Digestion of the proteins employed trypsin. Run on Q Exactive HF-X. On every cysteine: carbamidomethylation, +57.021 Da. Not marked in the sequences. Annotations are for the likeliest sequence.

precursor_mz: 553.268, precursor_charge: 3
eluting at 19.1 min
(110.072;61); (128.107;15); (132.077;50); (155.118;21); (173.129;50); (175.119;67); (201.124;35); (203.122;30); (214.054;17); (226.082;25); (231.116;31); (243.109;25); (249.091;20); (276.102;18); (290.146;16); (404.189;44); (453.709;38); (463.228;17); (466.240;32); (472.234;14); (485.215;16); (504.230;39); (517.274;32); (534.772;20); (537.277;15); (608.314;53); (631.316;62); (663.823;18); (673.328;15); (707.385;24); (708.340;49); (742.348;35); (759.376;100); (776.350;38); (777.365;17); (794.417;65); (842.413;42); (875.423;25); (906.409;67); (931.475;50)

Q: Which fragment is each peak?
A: 175.119 -> y1 +R, 537.277 -> y4 +SQF, 608.314 -> y5 +A, 707.385 -> y6 +V, 794.417 -> y7 +S, 931.475 -> y8 +H, 466.240 -> y8^2+, 534.772 -> y9^2+ +H, 708.340 -> y12^2+ +AEF, 243.109 -> b2 +NQ, 742.348 -> b13^2+, 663.823 -> y11-18^2+, 226.082 -> b2-17, 485.215 -> int. AEFH, 110.072 -> H immonium

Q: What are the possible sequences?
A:
- NQAEFHHSVASQFR | near certain
Probably co-isolated: VTM(ox)QNLNDR [z=2] - 201.124 -> b2, 290.146 -> y2, 404.189 -> y3, 517.274 -> y4, 631.316 -> y5, 759.376 -> y6, 906.409 -> y7